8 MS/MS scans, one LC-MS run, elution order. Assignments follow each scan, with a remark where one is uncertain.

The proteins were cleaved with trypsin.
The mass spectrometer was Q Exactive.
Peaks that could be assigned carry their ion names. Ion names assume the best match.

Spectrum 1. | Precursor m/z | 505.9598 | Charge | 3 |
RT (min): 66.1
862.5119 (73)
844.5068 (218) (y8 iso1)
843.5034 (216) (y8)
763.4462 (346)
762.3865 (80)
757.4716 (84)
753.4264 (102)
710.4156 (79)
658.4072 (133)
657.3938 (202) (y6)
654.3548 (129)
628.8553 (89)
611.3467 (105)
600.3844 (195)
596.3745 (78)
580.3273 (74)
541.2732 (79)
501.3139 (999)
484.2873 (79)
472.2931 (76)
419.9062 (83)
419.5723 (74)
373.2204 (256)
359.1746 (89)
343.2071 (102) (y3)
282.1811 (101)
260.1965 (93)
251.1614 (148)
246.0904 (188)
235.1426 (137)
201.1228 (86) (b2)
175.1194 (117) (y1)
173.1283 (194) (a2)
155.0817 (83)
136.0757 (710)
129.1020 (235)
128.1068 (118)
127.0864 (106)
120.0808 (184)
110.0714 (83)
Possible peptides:
1) VTGPSDISVSVKPAR as its M+3 isotope (possible, 50%)
2) other (possible, 50%)

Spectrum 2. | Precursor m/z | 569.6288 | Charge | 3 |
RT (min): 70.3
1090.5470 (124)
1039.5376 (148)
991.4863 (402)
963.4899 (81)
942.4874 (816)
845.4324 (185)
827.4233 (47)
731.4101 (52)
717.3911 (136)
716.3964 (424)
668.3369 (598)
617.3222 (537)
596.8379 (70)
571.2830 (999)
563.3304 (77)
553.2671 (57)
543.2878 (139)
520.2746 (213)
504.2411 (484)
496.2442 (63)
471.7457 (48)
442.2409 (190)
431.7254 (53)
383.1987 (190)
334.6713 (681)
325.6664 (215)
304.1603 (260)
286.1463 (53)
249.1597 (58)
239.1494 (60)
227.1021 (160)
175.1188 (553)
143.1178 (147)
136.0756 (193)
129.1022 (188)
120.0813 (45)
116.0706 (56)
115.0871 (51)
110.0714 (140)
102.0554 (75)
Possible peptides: unidentified

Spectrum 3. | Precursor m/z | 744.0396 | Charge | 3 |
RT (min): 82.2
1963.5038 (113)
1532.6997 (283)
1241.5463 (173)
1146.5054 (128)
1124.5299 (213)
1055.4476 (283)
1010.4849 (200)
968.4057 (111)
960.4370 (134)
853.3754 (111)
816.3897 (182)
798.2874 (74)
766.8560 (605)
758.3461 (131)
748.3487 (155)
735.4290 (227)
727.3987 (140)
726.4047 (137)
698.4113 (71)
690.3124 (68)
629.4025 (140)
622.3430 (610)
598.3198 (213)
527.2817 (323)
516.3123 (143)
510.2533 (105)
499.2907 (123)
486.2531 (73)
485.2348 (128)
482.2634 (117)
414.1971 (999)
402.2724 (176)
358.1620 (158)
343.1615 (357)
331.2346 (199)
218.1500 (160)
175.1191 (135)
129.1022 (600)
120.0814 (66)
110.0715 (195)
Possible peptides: unknown

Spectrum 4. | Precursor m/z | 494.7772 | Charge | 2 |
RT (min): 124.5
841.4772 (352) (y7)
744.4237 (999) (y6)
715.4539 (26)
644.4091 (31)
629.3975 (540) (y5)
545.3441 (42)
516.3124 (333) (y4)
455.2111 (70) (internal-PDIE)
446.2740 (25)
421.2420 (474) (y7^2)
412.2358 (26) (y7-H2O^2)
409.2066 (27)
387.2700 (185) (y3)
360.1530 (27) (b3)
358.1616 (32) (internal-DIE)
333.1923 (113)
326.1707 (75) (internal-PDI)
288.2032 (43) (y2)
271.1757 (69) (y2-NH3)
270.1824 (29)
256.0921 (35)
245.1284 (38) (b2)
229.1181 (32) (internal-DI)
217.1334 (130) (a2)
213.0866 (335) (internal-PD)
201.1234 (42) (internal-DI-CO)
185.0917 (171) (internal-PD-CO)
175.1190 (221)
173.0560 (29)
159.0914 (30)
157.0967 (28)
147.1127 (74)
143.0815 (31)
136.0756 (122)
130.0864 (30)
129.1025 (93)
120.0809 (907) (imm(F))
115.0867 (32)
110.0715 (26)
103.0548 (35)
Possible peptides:
1) FPDIEVVR[+14.0157] (unlikely, 25%)
2) other (likely, 75%)

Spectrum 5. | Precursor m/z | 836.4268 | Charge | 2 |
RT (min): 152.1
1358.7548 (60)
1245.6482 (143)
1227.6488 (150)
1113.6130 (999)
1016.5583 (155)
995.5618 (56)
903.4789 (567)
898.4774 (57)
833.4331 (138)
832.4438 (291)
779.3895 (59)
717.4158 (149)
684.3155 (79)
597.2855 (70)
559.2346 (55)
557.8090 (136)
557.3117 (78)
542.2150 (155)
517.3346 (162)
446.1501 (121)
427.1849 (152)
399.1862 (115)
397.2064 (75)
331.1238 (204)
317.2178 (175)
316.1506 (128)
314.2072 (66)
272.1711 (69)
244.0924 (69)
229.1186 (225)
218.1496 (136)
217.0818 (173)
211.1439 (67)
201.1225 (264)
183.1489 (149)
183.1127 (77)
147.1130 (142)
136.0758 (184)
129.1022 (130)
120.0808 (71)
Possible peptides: no reliable match

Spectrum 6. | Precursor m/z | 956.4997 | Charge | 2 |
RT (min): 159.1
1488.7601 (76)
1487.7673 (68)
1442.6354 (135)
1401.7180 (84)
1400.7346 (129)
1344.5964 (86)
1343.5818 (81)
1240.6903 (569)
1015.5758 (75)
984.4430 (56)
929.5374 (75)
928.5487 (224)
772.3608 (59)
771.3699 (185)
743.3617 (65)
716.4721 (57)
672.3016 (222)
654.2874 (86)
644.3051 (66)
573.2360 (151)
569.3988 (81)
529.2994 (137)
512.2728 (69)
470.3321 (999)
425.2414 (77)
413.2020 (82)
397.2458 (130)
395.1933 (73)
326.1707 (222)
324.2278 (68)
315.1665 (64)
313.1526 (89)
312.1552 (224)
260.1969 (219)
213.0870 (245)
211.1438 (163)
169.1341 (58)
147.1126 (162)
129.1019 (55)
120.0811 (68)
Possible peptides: no confident match

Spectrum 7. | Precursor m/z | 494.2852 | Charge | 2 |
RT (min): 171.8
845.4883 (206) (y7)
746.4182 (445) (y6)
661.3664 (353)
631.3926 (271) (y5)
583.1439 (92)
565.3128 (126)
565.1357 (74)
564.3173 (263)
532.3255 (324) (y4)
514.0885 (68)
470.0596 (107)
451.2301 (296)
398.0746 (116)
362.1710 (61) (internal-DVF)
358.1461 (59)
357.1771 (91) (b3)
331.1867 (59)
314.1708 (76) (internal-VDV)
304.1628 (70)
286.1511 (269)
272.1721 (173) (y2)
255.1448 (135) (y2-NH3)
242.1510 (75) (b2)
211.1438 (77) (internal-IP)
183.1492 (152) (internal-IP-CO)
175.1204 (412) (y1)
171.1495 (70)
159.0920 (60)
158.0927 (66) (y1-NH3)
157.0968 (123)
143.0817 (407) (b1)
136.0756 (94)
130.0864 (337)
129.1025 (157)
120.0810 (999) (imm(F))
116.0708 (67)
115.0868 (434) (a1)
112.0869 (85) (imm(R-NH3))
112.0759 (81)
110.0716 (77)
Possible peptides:
1) [+43.0058]-VVDVFIPR (probable, 85%)
2) other (unlikely, 15%)

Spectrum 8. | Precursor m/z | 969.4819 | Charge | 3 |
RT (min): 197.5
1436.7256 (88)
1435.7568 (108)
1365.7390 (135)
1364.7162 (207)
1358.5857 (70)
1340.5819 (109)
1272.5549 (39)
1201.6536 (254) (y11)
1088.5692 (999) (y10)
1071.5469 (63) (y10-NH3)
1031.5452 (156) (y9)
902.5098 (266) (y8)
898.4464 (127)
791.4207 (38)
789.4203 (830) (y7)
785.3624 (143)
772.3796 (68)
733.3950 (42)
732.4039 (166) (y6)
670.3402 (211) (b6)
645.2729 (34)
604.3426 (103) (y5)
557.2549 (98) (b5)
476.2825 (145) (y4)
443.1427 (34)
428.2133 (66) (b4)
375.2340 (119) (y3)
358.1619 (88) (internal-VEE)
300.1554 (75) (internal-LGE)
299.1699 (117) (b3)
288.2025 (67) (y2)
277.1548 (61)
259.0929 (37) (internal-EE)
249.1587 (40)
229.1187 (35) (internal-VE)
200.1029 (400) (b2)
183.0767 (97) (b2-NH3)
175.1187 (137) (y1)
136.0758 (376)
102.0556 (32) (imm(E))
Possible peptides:
1) AQVEEIEIDEESLAFLGEIGQQTSLR as its M+2 isotope (probable, 90%)